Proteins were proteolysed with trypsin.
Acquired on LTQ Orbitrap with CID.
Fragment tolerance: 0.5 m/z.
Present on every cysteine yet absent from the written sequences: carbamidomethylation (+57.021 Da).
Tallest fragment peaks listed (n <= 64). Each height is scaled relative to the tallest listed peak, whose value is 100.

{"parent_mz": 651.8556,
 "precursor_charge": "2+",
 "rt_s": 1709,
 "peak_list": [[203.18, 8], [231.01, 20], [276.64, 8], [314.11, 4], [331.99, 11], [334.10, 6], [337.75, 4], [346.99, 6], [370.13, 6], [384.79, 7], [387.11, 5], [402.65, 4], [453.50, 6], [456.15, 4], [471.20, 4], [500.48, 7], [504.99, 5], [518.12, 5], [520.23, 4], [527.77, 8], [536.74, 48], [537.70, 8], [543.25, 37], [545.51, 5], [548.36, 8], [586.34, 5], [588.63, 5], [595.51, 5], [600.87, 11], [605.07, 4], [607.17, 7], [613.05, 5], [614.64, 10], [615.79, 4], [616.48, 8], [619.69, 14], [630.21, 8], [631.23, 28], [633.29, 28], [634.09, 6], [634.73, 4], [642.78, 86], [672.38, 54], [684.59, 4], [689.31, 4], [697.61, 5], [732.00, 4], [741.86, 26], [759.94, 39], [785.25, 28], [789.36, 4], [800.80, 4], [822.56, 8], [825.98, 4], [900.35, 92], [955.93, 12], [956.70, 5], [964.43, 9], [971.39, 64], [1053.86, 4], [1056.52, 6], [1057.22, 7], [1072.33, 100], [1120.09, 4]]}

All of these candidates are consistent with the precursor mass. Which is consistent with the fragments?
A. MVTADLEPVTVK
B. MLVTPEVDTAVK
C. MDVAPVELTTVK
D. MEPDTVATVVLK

A (MVTADLEPVTVK).

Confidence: confident, 99%
Marked peaks: 203.18 a2; 231.01 b2; 314.11 b3-H2O; 331.99 b3; 346.99 y3; 518.12 b5; 527.77 y10-H2O++; 536.74 y10++; 543.25 y5; 586.34 y11++; 613.05 b6-H2O; 631.23 b6; 642.78 parent-H2O++; 672.38 y6; 759.94 b7; 785.25 y7; 900.35 y8; 971.39 y9; 1072.33 y10